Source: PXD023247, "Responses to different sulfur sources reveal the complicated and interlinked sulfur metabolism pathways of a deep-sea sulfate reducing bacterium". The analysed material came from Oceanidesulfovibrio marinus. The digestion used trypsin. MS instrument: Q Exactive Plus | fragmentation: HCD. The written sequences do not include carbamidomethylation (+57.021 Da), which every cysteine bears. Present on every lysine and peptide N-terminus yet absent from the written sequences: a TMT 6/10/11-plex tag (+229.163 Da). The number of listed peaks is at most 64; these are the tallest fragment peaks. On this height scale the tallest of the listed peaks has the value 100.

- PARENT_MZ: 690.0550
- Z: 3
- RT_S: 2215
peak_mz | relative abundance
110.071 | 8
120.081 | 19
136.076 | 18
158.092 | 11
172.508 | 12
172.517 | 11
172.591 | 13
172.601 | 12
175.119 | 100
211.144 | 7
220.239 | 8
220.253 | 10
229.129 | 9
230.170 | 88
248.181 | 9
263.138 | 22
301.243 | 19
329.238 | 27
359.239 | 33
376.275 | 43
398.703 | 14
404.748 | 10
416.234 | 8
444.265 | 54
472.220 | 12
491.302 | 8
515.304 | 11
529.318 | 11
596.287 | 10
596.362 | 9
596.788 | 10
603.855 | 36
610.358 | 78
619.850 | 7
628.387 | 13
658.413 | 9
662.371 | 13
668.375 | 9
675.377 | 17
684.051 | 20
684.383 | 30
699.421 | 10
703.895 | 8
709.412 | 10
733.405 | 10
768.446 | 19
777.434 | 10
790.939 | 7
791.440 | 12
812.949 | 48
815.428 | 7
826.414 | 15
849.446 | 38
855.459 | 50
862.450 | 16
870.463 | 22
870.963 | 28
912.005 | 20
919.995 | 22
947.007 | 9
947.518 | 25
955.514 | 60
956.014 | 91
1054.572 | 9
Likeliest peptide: VDAFAEKPTYELAR (99%)
PTMs: only the fixed ones
Precursor error: +1.2 ppm
Explained intensity: 62%
Backbone bonds with an ion: 12 of 13
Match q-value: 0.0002
Peak identities:
- 175.119: y1
- 230.170: cleaved tag
- 610.358: b7^2+
- 444.265: b2
- 855.459: b11^2+
- 812.949: y12^2+
- 849.446: y7
- 603.855: y8^2+
- 359.239: y3
- 684.383: parent-17^3+
- 870.963: y13^2+ M+1
- 329.238: b1
- 947.518: b13^2+
- 870.463: y13^2+
- 684.051: parent-18^3+
- 912.005: b12^2+
- 120.081: Imm-F
- 301.243: a1
- 136.076: Imm-Y
- 862.450: b6
- 662.371: b4
- 791.440: b10^2+ M+1
- 158.092: y1-17
- 515.304: b3
- 709.412: b9^2+
- 733.405: b5
- 777.434: y11^2+
- 229.129: y2-17
- 668.375: y9^2+
- 703.895: y10^2+
- 790.939: b10^2+